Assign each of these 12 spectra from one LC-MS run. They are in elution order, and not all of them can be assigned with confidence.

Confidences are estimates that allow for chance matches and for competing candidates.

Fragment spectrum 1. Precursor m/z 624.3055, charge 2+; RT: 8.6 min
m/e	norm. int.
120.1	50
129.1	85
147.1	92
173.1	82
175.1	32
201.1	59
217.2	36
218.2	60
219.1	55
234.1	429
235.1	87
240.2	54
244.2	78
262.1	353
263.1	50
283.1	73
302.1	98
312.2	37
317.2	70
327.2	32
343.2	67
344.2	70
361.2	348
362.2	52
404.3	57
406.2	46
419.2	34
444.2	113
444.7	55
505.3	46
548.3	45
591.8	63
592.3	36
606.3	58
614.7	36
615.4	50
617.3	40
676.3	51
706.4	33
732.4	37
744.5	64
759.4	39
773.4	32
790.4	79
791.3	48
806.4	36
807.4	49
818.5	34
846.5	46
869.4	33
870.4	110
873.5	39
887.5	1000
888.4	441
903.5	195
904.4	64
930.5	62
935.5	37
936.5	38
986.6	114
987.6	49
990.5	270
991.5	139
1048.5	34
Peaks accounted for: y9 (887.5), y9 iso1 (888.4), a2 (234.1), b2 (262.1), b3 (361.2), y10 (986.6), y9²⁺ (444.2), y9-NH3 (870.4), y1 (147.1), y1-H2O (129.1), y8 (790.4), b2-H2O (244.2), b3-NH3 (344.2), b3-H2O (343.2), y2 (218.2), y2-NH3 (201.1), b3 iso1 (362.2), y7 (676.3), Imm-F (120.1), p-H2O²⁺ (615.4), y10 iso1 (987.6), y8 iso1 (791.3), y5 (548.3), y4 (419.2), y9-H2O (869.4), y8-NH3 (773.4)
Match: NFVPNGAENSAK, 99%
Source protein: Glycosyltransferase (Nmar_0047, A9A538)
Organism: Nitrosopumilus maritimus
Residues whose order the peaks leave open: N1-F2, G6-A7, N9-S10

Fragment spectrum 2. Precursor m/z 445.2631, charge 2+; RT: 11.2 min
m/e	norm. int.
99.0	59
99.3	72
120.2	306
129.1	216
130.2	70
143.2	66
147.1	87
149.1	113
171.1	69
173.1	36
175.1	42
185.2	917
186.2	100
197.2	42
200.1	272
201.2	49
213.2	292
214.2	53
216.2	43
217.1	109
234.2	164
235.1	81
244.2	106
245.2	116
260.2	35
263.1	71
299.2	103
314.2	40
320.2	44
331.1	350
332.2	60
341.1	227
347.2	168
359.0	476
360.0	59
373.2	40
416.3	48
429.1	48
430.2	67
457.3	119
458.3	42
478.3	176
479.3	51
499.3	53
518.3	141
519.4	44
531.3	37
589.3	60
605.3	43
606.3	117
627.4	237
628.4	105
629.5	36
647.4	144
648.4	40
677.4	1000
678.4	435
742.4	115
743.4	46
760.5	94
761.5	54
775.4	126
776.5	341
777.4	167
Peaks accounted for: y6 (677.4), a2 (185.2), y6 iso1 (678.4), y7 (776.5), b2 (213.2), y1-H2O (129.1), y4 (478.3), y3 (347.2), y7 iso1 (777.4), y2 (234.2), y5 (606.3), y2-NH3 (217.1), y1 (147.1), y5-NH3 (589.3), y4 iso1 (479.3), b7 (743.4), y2-H2O (216.2)
Match: IVAQMISK, 99%
Source protein: Uncharacterized protein (Nmar_1397, A9A3N1)
Organism: Nitrosopumilus maritimus
Residues whose order the peaks leave open: none

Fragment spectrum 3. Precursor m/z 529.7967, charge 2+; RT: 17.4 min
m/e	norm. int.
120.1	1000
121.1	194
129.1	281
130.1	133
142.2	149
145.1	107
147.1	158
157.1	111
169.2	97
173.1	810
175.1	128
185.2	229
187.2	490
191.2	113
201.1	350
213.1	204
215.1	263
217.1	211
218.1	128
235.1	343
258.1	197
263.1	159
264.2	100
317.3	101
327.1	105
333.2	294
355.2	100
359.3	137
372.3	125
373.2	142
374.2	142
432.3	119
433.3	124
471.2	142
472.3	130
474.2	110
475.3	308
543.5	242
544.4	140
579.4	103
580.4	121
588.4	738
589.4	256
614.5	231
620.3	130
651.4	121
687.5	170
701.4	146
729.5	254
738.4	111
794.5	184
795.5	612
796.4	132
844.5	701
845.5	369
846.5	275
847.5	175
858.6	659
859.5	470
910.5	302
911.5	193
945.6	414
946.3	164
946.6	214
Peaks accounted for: y8 (844.5), a2 (187.2), y9 (945.6), y8 iso1 (845.5), b2 (215.1), y7 (729.5), y5 (543.5), y6 (614.5), y3 (359.3), y4 (472.3), y1 (175.1), y1-H2O (157.1)
Match: ITDDAAIAIR, 90%
Source protein: Isocitrate dehydrogenase (NAD(+)) (Nmar_1379, A9A2N6)
Organism: Nitrosopumilus maritimus
Residues whose order the peaks leave open: A8-I9

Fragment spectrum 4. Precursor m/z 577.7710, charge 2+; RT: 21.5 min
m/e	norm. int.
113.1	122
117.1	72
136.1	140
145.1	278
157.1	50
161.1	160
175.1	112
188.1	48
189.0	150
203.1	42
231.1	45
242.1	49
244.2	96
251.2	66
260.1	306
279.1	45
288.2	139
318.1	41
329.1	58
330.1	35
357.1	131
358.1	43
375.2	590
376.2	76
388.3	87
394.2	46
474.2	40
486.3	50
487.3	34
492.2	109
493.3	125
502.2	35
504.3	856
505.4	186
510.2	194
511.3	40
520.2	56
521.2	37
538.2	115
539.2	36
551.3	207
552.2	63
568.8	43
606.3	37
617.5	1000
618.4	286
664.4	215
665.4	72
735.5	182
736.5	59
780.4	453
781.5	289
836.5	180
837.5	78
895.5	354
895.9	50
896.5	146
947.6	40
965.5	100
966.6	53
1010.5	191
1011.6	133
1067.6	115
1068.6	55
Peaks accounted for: y5 (617.5), y4 (504.3), y3 or b4 (375.2), y6 (780.4), y7 (895.5), b3 (260.1), y6 iso1 (781.5), y5 iso1 (618.4), b2 (145.1), a5 (510.2), y8 (1010.5), y4 iso1 (505.4), Imm-Y (136.1), y2 (288.2), y8 iso1 (1011.6), b4-H2O (357.1), b5 (538.2), y9 (1067.6), y1 (175.1), a2 (117.1), b5-H2O (520.2), y9 iso1 (1068.6), y1-H2O (157.1), y4-H2O (486.3), b3-H2O (242.1), p-H2O²⁺ (568.8), b4-H2O iso1 (358.1), b5 iso1 (539.2)
Match: SGDDYIESLR, 99%
Source protein: Vinylacetyl-CoA Delta-isomerase (Nmar_0207, A9A1Y2)
Organism: Nitrosopumilus maritimus
Residues whose order the peaks leave open: E7-S8

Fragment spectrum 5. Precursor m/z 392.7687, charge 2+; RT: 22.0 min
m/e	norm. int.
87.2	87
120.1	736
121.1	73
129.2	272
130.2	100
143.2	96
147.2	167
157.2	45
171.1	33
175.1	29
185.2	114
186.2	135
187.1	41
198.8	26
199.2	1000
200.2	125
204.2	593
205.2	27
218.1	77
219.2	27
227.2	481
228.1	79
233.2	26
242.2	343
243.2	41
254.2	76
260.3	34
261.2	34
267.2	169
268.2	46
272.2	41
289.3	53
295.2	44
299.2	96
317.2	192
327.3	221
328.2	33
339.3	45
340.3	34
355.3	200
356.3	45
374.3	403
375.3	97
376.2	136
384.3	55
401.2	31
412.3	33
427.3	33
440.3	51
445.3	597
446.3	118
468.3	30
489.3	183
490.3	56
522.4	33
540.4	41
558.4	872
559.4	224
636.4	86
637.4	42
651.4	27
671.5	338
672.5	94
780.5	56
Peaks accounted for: a2 (199.2), y6 (558.4), y5 (445.3), y2 (204.2), b2 (227.2), y4 (374.3), y7 (671.5), y1-H2O (129.2), y6 iso1 (559.4), y3 (317.2), y1 (147.2), y2-H2O (186.2), y5 iso1 (446.3), y4 iso1 (375.3), y3-H2O (299.2), y7 iso1 (672.5), a5 (440.3), y6-H2O (540.4), b3 (340.3), y5-H2O (427.3), b5 (468.3)
Match: ILIAGIGK, 99%
Source protein: Probable cytosol aminopeptidase (pepA, A9A408)
Organism: Nitrosopumilus maritimus
Residues whose order the peaks leave open: none

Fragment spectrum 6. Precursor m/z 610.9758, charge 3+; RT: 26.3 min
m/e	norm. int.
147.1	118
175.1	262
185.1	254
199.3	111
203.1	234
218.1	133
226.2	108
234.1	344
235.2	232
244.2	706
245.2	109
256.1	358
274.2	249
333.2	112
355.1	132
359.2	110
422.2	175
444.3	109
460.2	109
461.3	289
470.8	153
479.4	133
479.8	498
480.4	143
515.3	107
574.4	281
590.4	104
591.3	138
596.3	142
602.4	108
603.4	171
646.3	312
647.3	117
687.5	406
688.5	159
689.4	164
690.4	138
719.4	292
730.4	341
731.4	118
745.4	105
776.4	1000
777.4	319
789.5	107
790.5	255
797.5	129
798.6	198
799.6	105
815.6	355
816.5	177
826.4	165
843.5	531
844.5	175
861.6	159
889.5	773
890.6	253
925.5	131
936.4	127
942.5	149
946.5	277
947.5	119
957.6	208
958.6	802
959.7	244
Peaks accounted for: y8 (776.4), y9 (889.5), y2 (244.2), b7 (843.5), b6 (730.4), y8 iso1 (777.4), y7 (719.4), y9 iso1 (890.6), a2 (203.1), b7 iso1 (844.5), b7-NH3 (826.4), b8 (942.5), y5 (591.3), y1 (147.1), b6 iso1 (731.4), y3 or b3 (359.2), y4 (460.2), y2-H2O (226.2)
Match: MVQQENLVIGGAMTDPK, 99%
Source protein: Vinylacetyl-CoA Delta-isomerase (Nmar_0207, A9A1Y2)
Organism: Nitrosopumilus maritimus
Residues whose order the peaks leave open: M1-N6, G11-A12, T14-D15

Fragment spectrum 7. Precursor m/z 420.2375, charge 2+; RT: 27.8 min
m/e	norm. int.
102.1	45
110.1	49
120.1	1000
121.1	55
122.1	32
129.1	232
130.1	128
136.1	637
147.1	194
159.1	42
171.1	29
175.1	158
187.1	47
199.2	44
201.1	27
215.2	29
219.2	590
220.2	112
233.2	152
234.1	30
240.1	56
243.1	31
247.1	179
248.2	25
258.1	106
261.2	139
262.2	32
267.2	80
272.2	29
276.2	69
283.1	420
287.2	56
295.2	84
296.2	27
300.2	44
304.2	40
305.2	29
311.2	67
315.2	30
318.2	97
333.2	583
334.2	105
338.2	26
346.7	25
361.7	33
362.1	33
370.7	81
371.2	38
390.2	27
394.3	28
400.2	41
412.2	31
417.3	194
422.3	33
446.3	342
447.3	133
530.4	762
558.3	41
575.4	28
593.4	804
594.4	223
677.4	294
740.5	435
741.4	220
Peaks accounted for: Imm-F (120.1), y5 (593.4), a2 (219.2), y3 (333.2), y6 (740.5), y4 (446.3), y1-H2O (129.1), y5 iso1 (594.4), y6 iso1 (741.4), y1 (147.1), b2 (247.1), y4 iso1 (447.3), y2-H2O (258.1), y6²⁺ (370.7), y2 (276.2), y3-H2O (315.2), b3 (394.3), y5-H2O (575.4)
Match: VFFLGEK, 99%
Source protein: 2-hydroxy-3-oxopropionate reductase (Nmar_0635, A9A3A2)
Organism: Nitrosopumilus maritimus
Residues whose order the peaks leave open: none

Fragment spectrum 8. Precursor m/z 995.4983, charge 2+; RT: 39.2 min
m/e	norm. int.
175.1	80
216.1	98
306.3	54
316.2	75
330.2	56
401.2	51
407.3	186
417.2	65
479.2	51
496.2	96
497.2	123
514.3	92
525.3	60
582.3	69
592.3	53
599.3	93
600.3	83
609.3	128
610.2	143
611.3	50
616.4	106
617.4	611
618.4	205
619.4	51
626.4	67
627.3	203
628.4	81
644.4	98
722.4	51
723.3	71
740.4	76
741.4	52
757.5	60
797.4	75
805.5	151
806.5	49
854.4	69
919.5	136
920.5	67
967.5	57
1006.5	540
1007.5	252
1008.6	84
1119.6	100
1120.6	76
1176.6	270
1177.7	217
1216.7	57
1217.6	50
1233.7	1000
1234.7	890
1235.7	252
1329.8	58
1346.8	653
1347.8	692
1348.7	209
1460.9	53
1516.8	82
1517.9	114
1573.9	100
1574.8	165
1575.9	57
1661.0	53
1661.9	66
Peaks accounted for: y12 (1233.7), y12 iso1 (1234.7), y13 iso1 (1347.8), y13 (1346.8), y5 (617.4), y9 (1006.5), y11 (1176.6), y9 iso1 (1007.5), y11 iso1 (1177.7), y5 iso1 (618.4), b7-NH3 (627.3), y3 (407.3), y7 (805.5), y8 (919.5), a7 (616.4), y16 (1573.9), y10 (1119.6), b7 (644.4), b2 (216.1), y5-H2O (599.3), b6-NH3 (514.3), y15 (1516.8), b7-NH3 iso1 (628.4), y1 (175.1), b8-NH3 (740.4), y10 iso1 (1120.6), b9-NH3 (797.4), b10-NH3 (854.4), b7-H2O (626.4), y8 iso1 (920.5), y17 iso1 (1661.9), b4 (417.2), b8 (757.5), y13-NH3 (1329.8), y12-NH3 (1216.7), b11-NH3 (967.5), b3 (330.2), y2 (306.3), y17 (1661.0), y12-NH3 iso1 (1217.6), y7 iso1 (806.5)
Match: TNNSGGILGGISNGMPITMR, 99%
Source protein: Chorismate synthase (aroC, A9A230)
Organism: Nitrosopumilus maritimus
Residues whose order the peaks leave open: T1-N2, G6-I7, G14-M15, P16-I17

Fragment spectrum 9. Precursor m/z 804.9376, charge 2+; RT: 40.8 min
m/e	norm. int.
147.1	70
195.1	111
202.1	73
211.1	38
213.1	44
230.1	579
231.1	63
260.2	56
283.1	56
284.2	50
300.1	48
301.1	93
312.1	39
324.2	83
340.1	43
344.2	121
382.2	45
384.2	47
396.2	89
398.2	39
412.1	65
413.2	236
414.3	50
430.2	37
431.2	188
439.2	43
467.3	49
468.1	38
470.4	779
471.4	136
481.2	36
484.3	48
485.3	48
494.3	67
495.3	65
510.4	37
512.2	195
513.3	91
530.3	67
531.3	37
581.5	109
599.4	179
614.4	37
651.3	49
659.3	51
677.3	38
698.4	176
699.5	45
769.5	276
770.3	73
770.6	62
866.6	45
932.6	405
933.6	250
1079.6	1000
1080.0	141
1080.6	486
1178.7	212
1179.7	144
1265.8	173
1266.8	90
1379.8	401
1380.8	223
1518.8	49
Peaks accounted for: y9 (1079.6), y4 (470.4), b2 (230.1), y8 (932.6), y12 (1379.8), y7 (769.5), y8 iso1 (933.6), b4-H2O (413.2), y12 iso1 (1380.8), y10 (1178.7), b5-H2O (512.2), b4 (431.2), y5 (599.4), y6 (698.4), y11 (1265.8), y10 iso1 (1179.7), y4 iso1 (471.4), b3 (344.2), y11 iso1 (1266.8), a2 (202.1), y1 (147.1), b5 (530.3), y2 (260.2), b6-H2O (659.3), y6 iso1 (699.5), b2-NH3 (213.1), b6 (677.3)
Match: TQNSVFYAVEPLIK, 99%
Source protein: Cobyrinic acid ac-diamide synthase (Nmar_1214, A9A5V5)
Organism: Nitrosopumilus maritimus
Residues whose order the peaks leave open: T1-Q2, P11-L12

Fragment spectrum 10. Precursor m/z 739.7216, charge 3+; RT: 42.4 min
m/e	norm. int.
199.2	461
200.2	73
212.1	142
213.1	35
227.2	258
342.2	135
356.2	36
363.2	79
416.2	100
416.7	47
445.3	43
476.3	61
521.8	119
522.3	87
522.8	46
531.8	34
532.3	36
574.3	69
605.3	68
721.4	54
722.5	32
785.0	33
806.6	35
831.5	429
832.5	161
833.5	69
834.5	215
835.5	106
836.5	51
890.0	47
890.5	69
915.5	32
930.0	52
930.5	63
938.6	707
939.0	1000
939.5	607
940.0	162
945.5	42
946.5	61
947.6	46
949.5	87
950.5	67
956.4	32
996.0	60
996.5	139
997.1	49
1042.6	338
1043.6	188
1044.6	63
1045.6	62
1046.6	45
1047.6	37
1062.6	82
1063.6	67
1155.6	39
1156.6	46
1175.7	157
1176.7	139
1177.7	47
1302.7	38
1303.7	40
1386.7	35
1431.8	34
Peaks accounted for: y16²⁺ (938.6), a2 (199.2), y7 (831.5), y9 (1042.6), b2 (227.2), y9 iso1 (1043.6), y7 iso1 (832.5), b10 (1175.7), b10 iso1 (1176.7), b3 (342.2), y9²⁺ (521.8), y7²⁺ (416.2), b9 (1062.6), y3 (363.2), y5 (605.3), b9 iso1 (1063.6), y4 (476.3), y17²⁺ (996.0), y15²⁺ (890.0), y8 (945.5), y10 (1155.6), y11 (1302.7), b12 (1386.7), b9²⁺ (531.8), y12 (1431.8), y13²⁺ (785.0), b8 (915.5)
Match: LLDPPLHEFLPNPEELSEK, 99%
Source protein: pyruvate, phosphate dikinase (Nmar_0951, A9A2D6)
Organism: Nitrosopumilus maritimus
Residues whose order the peaks leave open: P5-L6, P13-E14, S17-K19

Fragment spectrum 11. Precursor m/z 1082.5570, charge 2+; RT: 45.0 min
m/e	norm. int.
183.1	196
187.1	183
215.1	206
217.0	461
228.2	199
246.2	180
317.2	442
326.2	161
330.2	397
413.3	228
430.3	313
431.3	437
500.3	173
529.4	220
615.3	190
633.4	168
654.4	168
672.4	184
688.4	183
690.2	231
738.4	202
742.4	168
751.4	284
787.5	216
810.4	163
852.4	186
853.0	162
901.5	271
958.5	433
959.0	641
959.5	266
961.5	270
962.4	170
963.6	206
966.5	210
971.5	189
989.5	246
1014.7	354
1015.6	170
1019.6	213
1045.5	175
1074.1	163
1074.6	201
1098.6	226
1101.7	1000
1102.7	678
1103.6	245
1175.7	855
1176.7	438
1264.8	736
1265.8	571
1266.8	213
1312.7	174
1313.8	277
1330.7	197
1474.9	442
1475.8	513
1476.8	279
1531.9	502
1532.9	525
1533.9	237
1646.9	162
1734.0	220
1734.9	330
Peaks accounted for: y10 (1101.7), y11 (1264.8), y10 iso1 (1102.7), y11 iso1 (1265.8), y14 iso1 (1532.9), y14 (1531.9), b2 (217.0), y13 (1474.9), y3 (317.2), b4 (431.3), b3 (330.2), y9 (1014.7), b16 (1734.9), y4 (430.3), b7 (690.2), b4-H2O (413.3), y5 (529.4), y16 (1734.0), y7 or b8 (787.5), y2-H2O (228.2), b6-H2O (615.3), b7-H2O (672.4), y2 (246.2), b10-H2O (1045.5), b5-H2O (500.3), y9 iso1 (1015.6), b6 (633.4), y15 (1646.9)
Match: SELTSDGPIYSNLEEVIAVK, 99%
Source protein: RNA 2',3'-cyclic phosphodiesterase (Nmar_1781, A9A3X7)
Organism: Nitrosopumilus maritimus
Residues whose order the peaks leave open: S1-E2, P8-I9, N12-E15, V19-K20

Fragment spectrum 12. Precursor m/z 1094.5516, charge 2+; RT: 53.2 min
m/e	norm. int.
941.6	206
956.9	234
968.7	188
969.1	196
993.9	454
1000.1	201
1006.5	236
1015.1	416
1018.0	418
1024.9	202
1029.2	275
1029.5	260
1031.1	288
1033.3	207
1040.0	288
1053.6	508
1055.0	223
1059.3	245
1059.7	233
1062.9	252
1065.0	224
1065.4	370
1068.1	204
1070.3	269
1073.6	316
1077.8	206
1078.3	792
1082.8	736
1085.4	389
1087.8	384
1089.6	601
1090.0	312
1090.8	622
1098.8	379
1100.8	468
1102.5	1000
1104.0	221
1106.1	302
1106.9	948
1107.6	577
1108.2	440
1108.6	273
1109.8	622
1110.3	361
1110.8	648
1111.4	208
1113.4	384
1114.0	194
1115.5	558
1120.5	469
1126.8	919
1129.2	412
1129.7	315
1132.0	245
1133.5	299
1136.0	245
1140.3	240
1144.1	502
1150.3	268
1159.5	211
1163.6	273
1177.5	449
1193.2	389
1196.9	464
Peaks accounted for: p-H2O²⁺ (1085.4)
Match: SLGSSFEGANTLMYLINGSVK, 60%; another sequence or form, 40%

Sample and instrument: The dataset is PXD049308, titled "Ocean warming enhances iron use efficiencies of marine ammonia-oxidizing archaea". Taxon: Nitrosopumilus maritimus SCM1. Mid-exponential cells; proteins extracted by modified bead-beating method, trypsin digested; LC-MS/MS on Dionex nanoLC coupled to Thermo Orbitrap Fusion. Enzyme: trypsin. Recorded on Orbitrap Fusion. The fragment scans are low resolution (about ±0.5 m/z).